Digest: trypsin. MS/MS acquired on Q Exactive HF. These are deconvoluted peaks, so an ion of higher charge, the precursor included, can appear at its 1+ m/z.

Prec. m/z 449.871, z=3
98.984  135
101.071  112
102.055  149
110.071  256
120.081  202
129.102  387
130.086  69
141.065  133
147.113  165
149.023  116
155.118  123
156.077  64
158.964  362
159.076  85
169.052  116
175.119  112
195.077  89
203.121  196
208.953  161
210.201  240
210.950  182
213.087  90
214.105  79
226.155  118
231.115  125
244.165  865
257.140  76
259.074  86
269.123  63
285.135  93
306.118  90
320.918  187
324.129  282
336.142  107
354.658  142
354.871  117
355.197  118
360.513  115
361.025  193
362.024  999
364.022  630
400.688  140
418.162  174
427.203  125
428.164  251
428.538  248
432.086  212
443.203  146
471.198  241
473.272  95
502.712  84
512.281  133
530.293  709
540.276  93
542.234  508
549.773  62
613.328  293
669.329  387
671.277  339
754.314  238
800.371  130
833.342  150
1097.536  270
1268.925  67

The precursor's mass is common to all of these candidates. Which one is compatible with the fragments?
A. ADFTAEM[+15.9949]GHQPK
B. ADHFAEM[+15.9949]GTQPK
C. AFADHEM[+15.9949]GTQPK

Selected: B, ADHFAEM[+15.9949]GTQPK. b and y ions with a match: 2 for A, 9 for B and 7 for C.

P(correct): 99%
Assignments:
101.071 Q immonium
102.055 E immonium
110.071 H immonium
120.081 F immonium
129.102 y1-H2O
130.086 y1-NH3
147.113 y1
159.076 a2
226.155 y2-H2O
244.165 y2
257.140 y5-NH3++
306.118 b3-H2O
324.129 b3
336.142 b6++
355.197 y3-NH3
428.538 parent-CH4SO+++
443.203 a4
471.198 b4
473.272 y4
512.281 y5-H2O
530.293 y5
542.234 b5
613.328 y6-CH4SO
671.277 b6
754.314 b7-CH4SO
1097.536 y10-CH4SO